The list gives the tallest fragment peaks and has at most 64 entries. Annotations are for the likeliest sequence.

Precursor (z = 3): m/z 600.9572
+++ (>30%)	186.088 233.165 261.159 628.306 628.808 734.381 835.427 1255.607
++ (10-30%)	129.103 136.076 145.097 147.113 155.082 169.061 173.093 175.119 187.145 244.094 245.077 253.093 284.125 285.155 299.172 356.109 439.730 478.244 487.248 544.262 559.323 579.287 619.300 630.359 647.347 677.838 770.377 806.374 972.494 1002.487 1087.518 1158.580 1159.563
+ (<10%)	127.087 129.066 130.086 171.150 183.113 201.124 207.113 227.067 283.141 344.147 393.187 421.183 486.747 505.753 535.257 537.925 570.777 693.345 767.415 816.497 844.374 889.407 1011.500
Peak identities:
ion	m/z
y1	147.113
y2	261.159
y5	559.323
y6	630.359
y7	767.415
y9++	505.753
y10++	579.287
y12++	693.345
b2	173.093
y1-H2O	129.103
y1-NH3	130.086
y8-NH3++	439.730
y10-NH3++	570.777
y14-NH3++	806.374
b2-H2O	155.082
b3-H2O	283.141
b3-NH3	284.125
a2	145.097
Ranking: {"ATQDEVFDQHAANLNK": 0.99}
Intensity explained: 21%; Backbone bonds with an ion: 9 of 15; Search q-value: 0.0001; Precursor neutral mass: 1799.850 Da; Order not shown by the fragments: A1-T2, Q3-D4, E5-V6, D8-Q9, A12-L14
Likely also present: FLGQVPADHTSGSTNIR (3+, m/z 600.64): y1 175.119, y6 647.347, y7 734.381, y8 835.427, y9 972.494, y10 1087.518, y12 1255.607

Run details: Proteolysis was carried out with trypsin. MS/MS fragmentation: HCD.